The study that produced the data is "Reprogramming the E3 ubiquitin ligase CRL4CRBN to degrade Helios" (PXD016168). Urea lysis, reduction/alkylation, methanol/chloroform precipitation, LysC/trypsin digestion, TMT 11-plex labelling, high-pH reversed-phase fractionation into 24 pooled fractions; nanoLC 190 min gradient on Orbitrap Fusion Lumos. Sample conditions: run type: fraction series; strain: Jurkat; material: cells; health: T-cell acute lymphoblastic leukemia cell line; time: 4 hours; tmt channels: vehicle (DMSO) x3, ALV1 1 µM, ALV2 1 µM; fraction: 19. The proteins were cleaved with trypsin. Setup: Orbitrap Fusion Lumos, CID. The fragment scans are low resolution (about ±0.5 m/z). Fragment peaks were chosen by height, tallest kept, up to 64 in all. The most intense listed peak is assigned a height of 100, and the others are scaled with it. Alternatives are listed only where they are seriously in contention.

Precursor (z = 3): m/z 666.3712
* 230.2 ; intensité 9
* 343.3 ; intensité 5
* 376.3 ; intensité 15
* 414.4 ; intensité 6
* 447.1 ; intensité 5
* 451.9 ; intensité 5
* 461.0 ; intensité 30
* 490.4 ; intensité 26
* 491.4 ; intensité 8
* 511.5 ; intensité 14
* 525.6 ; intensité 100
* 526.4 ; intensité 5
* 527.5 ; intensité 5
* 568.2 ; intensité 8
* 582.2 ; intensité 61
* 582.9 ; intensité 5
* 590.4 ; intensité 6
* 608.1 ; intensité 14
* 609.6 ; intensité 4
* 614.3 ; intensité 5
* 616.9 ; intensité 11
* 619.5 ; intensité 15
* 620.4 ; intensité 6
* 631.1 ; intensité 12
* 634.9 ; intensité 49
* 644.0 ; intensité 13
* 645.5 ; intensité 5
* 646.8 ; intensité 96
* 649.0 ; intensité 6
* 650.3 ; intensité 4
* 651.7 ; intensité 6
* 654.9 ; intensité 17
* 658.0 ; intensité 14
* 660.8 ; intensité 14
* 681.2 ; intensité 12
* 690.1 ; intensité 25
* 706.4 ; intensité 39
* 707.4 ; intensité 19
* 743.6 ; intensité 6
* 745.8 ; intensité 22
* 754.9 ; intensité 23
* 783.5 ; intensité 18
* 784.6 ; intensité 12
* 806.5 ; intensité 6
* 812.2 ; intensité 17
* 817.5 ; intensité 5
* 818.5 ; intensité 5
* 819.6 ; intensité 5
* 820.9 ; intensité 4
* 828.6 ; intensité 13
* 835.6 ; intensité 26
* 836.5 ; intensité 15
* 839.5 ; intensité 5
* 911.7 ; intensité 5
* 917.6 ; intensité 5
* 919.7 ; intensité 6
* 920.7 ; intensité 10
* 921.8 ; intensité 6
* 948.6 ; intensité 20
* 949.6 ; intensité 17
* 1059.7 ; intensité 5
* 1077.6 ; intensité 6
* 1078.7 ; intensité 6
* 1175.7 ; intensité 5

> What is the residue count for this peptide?
A total of 13 residues.

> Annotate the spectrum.
525.6 is b7^2; 646.8 is b9^2; 582.2 is b8^2; 706.4 is y4; 461.0 is b6^2; 490.4 is y2; 835.6 is y5; 690.1 is b10^2; 754.9 is b11^2; 948.6 is y6; 707.4 is y4+i; 783.5 is b5; 376.3 is y1; 619.5 is y3; 836.5 is y5+i; 660.8 is precursor-H2O^3; 608.1 is y8^2; 784.6 is b5+i; 681.2 is b10-H2O^2; 920.7 is b6; 491.4 is y2+i; 620.4 is y3+i; 1077.6 is y7; 921.8 is b6+i; 343.3 is b1; 451.9 is b6-H2O^2; 1059.7 is y7-H2O; 818.5 is y5-NH3; 817.5 is y5-H2O

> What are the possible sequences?
[+229.1629]-LPLTEHELESENK[+229.1629]
Confidence: 99%

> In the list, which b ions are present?
b1, b5, b6, b7, b8, b9, b10 and b11.

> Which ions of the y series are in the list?
y1, y2, y3, y4, y5, y6, y7 and y8.

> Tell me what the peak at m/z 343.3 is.
The signal at m/z 343.3 is annotated b1: the first residue (L), charge 1+.

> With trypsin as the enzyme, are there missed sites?
No, none.